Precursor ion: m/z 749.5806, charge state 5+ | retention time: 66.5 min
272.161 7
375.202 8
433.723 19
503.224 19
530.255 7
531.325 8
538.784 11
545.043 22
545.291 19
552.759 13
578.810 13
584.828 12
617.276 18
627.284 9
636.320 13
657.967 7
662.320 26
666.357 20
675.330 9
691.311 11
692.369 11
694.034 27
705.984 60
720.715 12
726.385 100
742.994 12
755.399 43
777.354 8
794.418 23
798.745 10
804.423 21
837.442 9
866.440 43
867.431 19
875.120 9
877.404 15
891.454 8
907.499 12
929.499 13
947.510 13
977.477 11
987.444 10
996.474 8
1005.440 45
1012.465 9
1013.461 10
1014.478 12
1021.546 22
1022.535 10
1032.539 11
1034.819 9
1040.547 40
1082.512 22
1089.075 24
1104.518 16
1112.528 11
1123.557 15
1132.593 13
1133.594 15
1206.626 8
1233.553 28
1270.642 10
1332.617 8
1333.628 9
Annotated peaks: y6 (666.357), y7 (794.418), y8 (907.499), y9 (1021.546), y19²⁺ (1040.547), y19³⁺ (694.034), y20²⁺ (1089.075), y20³⁺ (726.385), y21²⁺ (1132.593), y21³⁺ (755.399), y22³⁺ (804.423), y23³⁺ (837.442), b6 (675.330), b9 (1005.440), b9²⁺ (503.224), b10 (1104.518), b10²⁺ (552.759), b11 (1233.553), b11²⁺ (617.276), b12 (1332.617), b12+i (1333.628)
Best match: YGGLHFSDQVEVFSPPGSDRASFIKNLQGISSFR picked at isotope +1
Conf.: 0.90
Modified residues: none | Chemical formula: C169H252N46O51 | Intensity explained: 46% | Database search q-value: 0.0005 | From protein: Collagen alpha-2(VI) chain (COL6A2, P12110) | Protein positions: 96-129

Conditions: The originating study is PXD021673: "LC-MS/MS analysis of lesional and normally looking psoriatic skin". Sample organism: Homo sapiens. Sample conditions: material: healthy skin; clinical group: healthy volunteer. Protease for the digest: trypsin. Spectra were recorded on Q Exactive using HCD fragmentation.